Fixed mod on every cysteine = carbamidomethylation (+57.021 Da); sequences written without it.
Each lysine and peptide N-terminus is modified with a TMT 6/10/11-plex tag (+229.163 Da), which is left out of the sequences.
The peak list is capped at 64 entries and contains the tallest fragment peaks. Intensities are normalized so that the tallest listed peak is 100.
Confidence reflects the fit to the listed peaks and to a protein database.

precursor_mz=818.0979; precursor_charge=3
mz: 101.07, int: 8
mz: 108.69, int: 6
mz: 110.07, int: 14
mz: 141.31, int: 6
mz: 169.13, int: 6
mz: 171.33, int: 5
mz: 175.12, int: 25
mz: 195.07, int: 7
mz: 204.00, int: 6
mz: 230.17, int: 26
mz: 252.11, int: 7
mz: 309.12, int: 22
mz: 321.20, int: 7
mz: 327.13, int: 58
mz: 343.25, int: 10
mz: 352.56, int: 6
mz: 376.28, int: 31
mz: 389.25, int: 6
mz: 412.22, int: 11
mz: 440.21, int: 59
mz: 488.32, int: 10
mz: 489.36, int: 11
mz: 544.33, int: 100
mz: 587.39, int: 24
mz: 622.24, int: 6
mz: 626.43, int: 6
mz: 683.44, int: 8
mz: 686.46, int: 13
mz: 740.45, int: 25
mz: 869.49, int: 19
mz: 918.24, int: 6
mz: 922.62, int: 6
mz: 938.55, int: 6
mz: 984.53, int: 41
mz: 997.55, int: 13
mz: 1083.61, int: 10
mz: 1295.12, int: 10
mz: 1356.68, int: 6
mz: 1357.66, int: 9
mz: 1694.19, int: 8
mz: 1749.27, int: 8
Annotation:
mz,ion
175.12,y1 +R
389.25,y3 +LT
488.32,y4 +V
587.39,y5 +V
686.46,y6 +V
1356.68,y12
343.25,b1 +L
544.33,b3 +SN
740.45,b5 +PV
869.49,b6 +E
997.55,b7 +Q
440.21,int(NPVE)
101.07,imm(Q)
110.07,imm(H)
230.17,intact tag
Peptide: LSNPVEQVSCGDNHVVVLTR (99%)
Mass error: -1.0 ppm
Matched intensity: 54%
Bond coverage: 11 of 19
Protein: Serine/threonine-protein kinase Nek9 (NEK9, Q8TD19)
Position in protein: 478-497
Species: Homo sapiens
Stretches of unproven order: S2-N3, P4-V5, S9-H14, L18-T19

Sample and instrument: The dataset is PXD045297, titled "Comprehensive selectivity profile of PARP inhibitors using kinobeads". Sample from Homo sapiens. Sample conditions: material: lysate mix of HEK293, K-562, HepG2 cells and placenta; method: kinobeads pull-down, TMT labelled. The enzyme used for digestion was trypsin.